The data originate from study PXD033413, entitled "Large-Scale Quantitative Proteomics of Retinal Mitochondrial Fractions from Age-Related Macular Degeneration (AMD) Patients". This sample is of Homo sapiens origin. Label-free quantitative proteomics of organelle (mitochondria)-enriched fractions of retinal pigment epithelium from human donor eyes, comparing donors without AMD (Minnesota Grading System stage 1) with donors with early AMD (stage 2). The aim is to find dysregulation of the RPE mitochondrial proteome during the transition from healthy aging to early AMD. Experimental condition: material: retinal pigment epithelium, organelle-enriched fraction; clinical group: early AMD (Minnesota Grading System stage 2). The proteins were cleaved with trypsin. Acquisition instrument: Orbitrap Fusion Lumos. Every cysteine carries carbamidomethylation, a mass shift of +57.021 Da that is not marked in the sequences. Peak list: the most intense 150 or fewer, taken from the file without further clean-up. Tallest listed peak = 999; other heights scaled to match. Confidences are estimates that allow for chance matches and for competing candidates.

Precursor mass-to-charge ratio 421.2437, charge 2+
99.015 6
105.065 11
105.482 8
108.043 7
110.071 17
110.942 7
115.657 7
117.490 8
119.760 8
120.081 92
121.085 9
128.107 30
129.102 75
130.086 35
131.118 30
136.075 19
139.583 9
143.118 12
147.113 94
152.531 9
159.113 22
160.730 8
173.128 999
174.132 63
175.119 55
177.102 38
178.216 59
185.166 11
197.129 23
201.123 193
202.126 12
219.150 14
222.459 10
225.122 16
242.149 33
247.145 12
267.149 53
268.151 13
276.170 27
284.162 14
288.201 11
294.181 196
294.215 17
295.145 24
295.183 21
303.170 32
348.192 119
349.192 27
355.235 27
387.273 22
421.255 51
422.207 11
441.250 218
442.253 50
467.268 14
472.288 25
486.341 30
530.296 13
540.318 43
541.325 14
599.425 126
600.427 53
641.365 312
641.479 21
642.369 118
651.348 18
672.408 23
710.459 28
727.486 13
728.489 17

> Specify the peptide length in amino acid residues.
The peptide has 7 residues.

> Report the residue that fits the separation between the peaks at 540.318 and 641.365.
The observed gap, 101.047, agrees with the residue mass of threonine (T), 101.048.

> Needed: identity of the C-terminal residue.
That is lysine (K).

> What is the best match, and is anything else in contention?
1. SITVFFK (high)

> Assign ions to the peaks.
173.128: a2, 641.365: y5, 441.250: y3, 294.181: y2, 201.123: b2, 348.192: int TVF, 642.369: y5 13C, 147.113: y1, 120.081: imm(F), 129.102: y1-H2O, 174.132: a2 13C, 267.149: int FF-CO, 442.253: y3 13C, 540.318: y4, 130.086: y1-NH3, 276.170: y2-H2O, 349.192: int TVF 13C, 295.145: int FF, 295.183: y2 13C, 219.150: int VF-CO, 541.325: y4 13C, 284.162: b3-H2O, 268.151: int FF-CO 13C, 530.296: b5-H2O, 202.126: b2 13C, 247.145: int VF, 121.085: imm(F) 13C

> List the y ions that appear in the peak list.
y1, y2, y3, y4 and y5.

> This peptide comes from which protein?
Monocarboxylate transporter 1 (SLC16A1, P53985), residues 39 to 45.

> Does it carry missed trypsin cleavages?
No, none.

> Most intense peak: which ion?
The ion a2 gives the peak at m/z 173.128; it corresponds to the first 2 residues (SI), charge 1+, minus CO.